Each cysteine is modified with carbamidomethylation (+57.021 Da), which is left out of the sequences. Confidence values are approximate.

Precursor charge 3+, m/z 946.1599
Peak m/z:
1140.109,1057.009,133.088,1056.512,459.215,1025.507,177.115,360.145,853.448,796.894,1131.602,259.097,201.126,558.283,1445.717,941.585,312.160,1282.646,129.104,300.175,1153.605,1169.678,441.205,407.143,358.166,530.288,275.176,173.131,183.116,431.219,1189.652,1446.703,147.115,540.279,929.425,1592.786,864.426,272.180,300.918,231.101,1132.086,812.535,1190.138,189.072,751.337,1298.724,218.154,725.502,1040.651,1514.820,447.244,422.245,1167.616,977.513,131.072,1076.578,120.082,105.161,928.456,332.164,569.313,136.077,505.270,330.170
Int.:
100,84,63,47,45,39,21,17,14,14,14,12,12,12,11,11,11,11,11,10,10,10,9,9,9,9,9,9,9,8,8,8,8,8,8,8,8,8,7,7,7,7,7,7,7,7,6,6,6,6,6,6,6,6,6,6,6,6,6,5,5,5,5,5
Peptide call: VTEEVPASILQNHENVVIIMDESAAK 90%
Modifications: none | Molecular formula: C122H202N32O43S | Calculated mass: 2835.4324 Da | Precursor error: +9.0 ppm | Explained intensity: 39% | Cleavages seen: 11 of 25 | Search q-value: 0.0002 | From protein: Glucosamine-6-phosphate deaminase (nagB, A0A2R7ZXV2) | Species: Carnobacterium divergens | Precursor neutral mass: 2835.458 Da | Residues the ladder does not order: V1-T2, P6-V16, M20-D21, E22-A24
Assignments:
  129.104 y1-H2O
  147.115 y1
  173.131 a2
  183.116 b2-H2O
  201.126 b2
  218.154 y2
  312.160 b3-H2O
  330.170 b3
  358.166 int. EEV
  360.145 int. TEE
  431.219 a4
  441.205 b4-H2O
  459.215 b4
  505.270 y5
  530.288 y10-NH3++
  540.279 b5-H2O
  558.283 b5
  751.337 y7
  864.426 y8
  977.513 y9
  1076.578 y10
  1131.602 y21-NH3++
  1140.109 y21++
  1189.652 y22++
Probable second peptide in the scan: YSQSEEEVESPLALALK, 2+, precursor 946.99. Ions: y7 725.502, y8 812.535, y9 941.585, y10 1040.651, y14 1514.820

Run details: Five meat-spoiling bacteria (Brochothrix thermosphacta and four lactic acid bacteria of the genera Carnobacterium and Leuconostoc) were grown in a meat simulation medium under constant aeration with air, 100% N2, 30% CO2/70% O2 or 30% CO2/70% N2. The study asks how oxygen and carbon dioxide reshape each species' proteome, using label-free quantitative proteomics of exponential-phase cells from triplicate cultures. Conditions of this sample: material: bacterial cells; medium: meat simulation medium; time: exponential growth phase. The enzyme used for digestion was trypsin. Instrument: Q Exactive HF-X, HCD.